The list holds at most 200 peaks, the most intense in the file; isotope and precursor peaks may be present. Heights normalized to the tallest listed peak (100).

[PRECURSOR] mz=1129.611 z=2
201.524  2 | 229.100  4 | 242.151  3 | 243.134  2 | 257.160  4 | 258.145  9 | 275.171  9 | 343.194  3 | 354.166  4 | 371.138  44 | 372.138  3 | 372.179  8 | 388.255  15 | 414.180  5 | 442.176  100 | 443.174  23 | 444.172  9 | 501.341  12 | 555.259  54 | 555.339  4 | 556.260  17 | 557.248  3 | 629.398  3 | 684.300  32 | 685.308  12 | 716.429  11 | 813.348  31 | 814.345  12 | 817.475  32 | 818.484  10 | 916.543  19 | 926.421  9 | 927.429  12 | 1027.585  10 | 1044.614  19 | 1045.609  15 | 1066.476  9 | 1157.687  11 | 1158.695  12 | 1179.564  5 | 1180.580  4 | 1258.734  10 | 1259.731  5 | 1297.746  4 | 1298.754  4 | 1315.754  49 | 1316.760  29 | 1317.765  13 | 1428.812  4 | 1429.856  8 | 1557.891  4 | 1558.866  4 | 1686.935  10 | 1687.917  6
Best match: C(cam)LNALEELGTLQVTSQILQK (99%)
Modifications: carbamidomethylation on C1; Matched intensity: 86%; Organism: Homo sapiens; Measured neutral mass: 2257.207 Da; Order not shown by the fragments: C1-L5, E7-L8, Q19-K20
Peak labels:
242.151  internal LQ
243.134  internal LE
257.160  y2-18
258.145  y2-17
275.171  y2
343.194  internal TLQ
354.166  internal LEE-18
371.138  b3-17
372.138  b3-17 iso1
372.179  internal LEE
388.255  y3
442.176  b4-17
501.341  y4
555.259  b5-17
556.260  b5-17 iso1
629.398  y5
684.300  b6-17
685.308  b6-17 iso1
716.429  y6
813.348  b7-17
814.345  b7-17 iso1
817.475  y7
818.484  y7 iso1
916.543  y8
926.421  b8-17
1027.585  y9-17
1044.614  y9
1045.609  y9 iso1
1157.687  y10
1158.695  y10 iso1
1258.734  y11
1259.731  y11 iso1
1297.746  y12-18
1298.754  y12-18 iso1
1315.754  y12
1316.760  y12 iso1
1317.765  y12 iso2
1557.891  y14
1686.935  y15

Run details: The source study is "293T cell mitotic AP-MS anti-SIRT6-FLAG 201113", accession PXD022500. This one is from Homo sapiens. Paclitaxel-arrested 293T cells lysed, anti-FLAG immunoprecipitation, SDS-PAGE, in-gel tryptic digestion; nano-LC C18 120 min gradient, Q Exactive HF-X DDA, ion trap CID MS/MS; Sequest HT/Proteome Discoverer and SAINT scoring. Sample details: strain: HEK293T; material: cells; treatment: paclitaxel (mitotic arrest); time: mitosis; medium: DMEM with 10% fetal bovine serum; extract: anti-FLAG immunoprecipitation, in-gel digest. Digest: trypsin. MS2 fragmentation method: HCD.